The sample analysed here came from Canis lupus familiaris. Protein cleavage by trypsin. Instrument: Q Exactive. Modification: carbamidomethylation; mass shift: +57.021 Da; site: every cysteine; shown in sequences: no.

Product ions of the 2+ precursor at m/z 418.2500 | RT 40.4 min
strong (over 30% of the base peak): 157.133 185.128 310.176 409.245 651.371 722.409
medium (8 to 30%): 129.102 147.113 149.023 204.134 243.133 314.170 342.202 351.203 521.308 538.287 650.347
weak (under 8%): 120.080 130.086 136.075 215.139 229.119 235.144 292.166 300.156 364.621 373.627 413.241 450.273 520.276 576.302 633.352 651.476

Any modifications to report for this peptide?
The answer is no.

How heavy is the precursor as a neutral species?
Neutral mass: 834.485 Da; formula: (m/z − 1.00728) × 2.

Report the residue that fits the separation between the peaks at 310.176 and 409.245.
The gap equals 99.069 and corresponds to valine (V), which has a residue mass of 99.068.

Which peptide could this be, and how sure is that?
ALIEVYK
Match probability: 0.98

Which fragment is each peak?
[(147.113, "y1"), (310.176, "y2"), (409.245, "y3"), (538.287, "y4"), (651.371, "y5"), (185.128, "b2"), (129.102, "y1-H2O"), (130.086, "y1-NH3"), (292.166, "y2-H2O"), (520.276, "y4-H2O"), (157.133, "a2"), (215.139, "internal IE-CO"), (229.119, "internal EV"), (243.133, "internal IE"), (342.202, "internal IEV"), (136.075, "imm Y")]
Likely co-fragmented peptide: ALEAVFGK [z=2] - y2 204.134, b3 314.170, y3 351.203, y4 450.273, y5 521.308, y6 650.347